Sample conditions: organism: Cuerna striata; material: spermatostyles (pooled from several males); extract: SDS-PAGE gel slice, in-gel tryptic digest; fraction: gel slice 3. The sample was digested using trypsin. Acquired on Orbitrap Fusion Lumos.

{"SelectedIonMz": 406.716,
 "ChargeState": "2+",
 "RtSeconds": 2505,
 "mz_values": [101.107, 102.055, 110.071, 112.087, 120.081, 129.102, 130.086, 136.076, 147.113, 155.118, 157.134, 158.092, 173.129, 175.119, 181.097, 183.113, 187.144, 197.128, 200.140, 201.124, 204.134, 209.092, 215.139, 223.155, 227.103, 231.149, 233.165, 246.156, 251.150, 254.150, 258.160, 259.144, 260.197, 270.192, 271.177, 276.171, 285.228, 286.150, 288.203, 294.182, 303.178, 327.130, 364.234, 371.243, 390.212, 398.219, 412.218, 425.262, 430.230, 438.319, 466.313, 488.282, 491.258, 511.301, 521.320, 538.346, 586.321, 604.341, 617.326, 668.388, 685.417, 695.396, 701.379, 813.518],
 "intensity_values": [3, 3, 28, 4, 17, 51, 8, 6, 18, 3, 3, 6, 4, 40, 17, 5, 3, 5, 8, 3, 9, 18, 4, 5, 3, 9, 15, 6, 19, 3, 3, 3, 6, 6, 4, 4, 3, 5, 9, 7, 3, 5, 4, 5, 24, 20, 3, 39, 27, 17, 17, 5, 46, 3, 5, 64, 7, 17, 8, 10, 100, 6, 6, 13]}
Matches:
1) [-17.0265]-QPITSQR - 0.99
Mods: cyclisation to pyroglutamate on the N-terminus
Theoretical neutral mass: 811.4188 Da
Explained intensity: 26%
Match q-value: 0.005
Measured neutral mass: 811.417 Da
Residues the ladder does not order: Q1-P2
Labelled peaks:
y1: 175.119
y2: 303.178
y3: 390.212
y4: 491.258
y5: 604.341
b2: 209.092
y1-17: 158.092
y2-17: 286.150
a2: 181.097
a3: 294.182
internal ITSQ: 430.230
Imm-R-17: 112.087